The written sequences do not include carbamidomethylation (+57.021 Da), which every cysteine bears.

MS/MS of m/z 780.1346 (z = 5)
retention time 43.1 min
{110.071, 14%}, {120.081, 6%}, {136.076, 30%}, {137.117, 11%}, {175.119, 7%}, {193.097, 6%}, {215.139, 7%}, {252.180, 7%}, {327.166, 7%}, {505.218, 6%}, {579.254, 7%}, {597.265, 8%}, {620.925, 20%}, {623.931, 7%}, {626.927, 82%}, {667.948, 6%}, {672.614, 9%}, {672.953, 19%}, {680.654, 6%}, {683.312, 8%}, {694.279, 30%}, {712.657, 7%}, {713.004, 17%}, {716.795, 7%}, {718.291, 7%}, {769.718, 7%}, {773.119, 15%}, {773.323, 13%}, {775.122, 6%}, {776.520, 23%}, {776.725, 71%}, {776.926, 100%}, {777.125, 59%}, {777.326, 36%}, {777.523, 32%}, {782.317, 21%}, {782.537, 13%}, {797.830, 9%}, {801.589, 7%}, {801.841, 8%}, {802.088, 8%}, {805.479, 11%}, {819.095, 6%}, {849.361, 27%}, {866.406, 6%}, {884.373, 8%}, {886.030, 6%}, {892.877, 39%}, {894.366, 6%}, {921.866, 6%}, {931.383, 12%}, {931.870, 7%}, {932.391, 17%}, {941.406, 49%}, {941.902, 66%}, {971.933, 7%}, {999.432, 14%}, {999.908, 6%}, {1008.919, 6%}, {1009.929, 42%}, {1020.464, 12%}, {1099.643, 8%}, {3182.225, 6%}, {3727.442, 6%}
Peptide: GYSDRDGYGRDRDYSDHPSGGSYRDSYESYGNSR [strong, 90%]
Modified residues: none
Formula: C161H226N52O63
Calculated monoisotopic mass: 3895.6079 Da
Matched intensity: 68%
Protein: RNA-binding motif protein, X chromosome (RBMX, P38159)
Protein positions: 259-292
Species: Homo sapiens
Precursor neutral mass: 3895.637 Da
Order not fixed by the main ion series: G1-R5, G7-D13, Y14-D16, G20-E28, S29-S33
Peak annotations: 175.12 = y1; 683.31 = y6; 849.36 = y15(2+); 892.88 = y16(2+); 941.41 = y17(2+); 1009.93 = y18(2+); 579.25 = b5; 694.28 = b6; 505.22 = b13(3+); 626.93 = b16(3+); 672.61 = b17(3+); 884.37 = y16-17(2+); 932.39 = y17-18(2+); 931.38 = b16-17(2+); 999.91 = b17-17(2+); 193.10 = a2; 776.52 = prec-18(5+); 776.73 = prec-17(5+); 110.07 = immonium H; 136.08 = immonium Y; 672.95 = b17(3+) isotope; 776.93 = prec-17(5+) isotope; 777.13 = prec-17(5+) 2nd isotope; 777.33 = prec-17(5+) 3rd isotope; 941.90 = y17(2+) isotope

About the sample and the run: Derived from Homo sapiens. Sample conditions: material: breast tumour tissue (FFPE) spiked with super-SILAC mix. The digest was prepared with trypsin. The peptide ions were fragmented by HCD.